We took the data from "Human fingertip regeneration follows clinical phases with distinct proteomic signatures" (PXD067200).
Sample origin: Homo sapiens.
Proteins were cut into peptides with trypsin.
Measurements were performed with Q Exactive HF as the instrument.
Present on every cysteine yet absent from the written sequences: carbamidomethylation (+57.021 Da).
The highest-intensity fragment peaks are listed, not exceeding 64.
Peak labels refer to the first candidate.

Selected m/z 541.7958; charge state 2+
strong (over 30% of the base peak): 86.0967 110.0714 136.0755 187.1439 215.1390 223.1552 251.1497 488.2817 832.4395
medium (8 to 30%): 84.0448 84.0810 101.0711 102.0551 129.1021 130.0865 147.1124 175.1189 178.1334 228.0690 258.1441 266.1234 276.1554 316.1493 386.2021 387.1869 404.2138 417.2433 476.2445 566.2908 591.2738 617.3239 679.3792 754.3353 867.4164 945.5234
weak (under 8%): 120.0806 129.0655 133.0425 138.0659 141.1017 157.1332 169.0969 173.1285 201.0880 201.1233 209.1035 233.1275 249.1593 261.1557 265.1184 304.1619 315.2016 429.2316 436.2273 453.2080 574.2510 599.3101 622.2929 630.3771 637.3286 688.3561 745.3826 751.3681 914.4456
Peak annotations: y1+ +K (147.1124), y2+ +E (276.1554), y3+ +Q (404.2138), b5+ (566.2908), b6+ +L (679.3792), y1-H2O+ (129.1021), y1-NH3+ (130.0865), y2-H2O+ (258.1441), y3-H2O+ (386.2021), y3-NH3+ (387.1869), imm. E-H2O (84.0448), imm. K-NH3 (84.0810), imm. L/I (86.0967), imm. Q (101.0711), imm. E (102.0551)
Match: (fo)-LPNNVLQEK
Confidence in the match: 0.75
Runners-up: something unlisted (0.25)